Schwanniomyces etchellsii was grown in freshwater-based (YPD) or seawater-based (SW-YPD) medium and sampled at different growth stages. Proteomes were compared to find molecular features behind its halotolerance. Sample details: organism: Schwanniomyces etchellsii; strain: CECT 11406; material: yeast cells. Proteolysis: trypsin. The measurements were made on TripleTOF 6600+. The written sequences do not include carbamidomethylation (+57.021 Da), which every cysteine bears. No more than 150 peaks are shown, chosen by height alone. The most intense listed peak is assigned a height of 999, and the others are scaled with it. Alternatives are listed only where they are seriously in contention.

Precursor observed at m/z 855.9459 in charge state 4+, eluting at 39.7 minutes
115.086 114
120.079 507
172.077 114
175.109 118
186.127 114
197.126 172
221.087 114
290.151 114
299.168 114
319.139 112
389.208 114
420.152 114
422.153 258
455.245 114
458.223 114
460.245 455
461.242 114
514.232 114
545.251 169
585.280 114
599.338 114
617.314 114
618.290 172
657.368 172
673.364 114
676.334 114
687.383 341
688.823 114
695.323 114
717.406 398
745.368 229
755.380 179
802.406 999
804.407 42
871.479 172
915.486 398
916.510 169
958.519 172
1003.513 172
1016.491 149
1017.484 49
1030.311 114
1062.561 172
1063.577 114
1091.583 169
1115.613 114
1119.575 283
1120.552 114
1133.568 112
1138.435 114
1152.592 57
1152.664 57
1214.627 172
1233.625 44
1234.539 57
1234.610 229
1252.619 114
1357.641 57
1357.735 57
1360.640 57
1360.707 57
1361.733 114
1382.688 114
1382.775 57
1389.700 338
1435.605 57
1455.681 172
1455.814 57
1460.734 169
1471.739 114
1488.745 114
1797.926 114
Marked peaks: 290.151 (y2), 389.208 (y3), 460.245 (y4), 687.383 (y6), 802.406 (y7), 915.486 (y8), 1062.561 (y9), 1119.575 (y10), 1233.625 (y11), 617.314 (y11++), 1389.700 (y13), 1460.734 (y14), 1003.513 (b9), 695.323 (b12++), 1488.745 (b13), 1797.926 (b16), 120.079 (b2-H2O++), 618.290 (b5-NH3), 458.223 (b8-NH3++), 197.126 (internal VP), 299.168 (internal NIA), 319.139 (internal NGF)
Best hit: QKQYSPLSAEEQVPVIYAGVNGFLDNIAVDR
Estimated probability: 0.90
Could also be: n/a
PTMs: none | Elemental formula: C153H238N40O49 | Monoisotopic mass: 3419.7361 Da | Precursor error: +5.4 ppm | Bond coverage: 15 of 30 | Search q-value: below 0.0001 | Order not fixed by the main ion series: Q1-A9, E10-Q12, P14-I16, G19-V20, N26-I27, D30-R31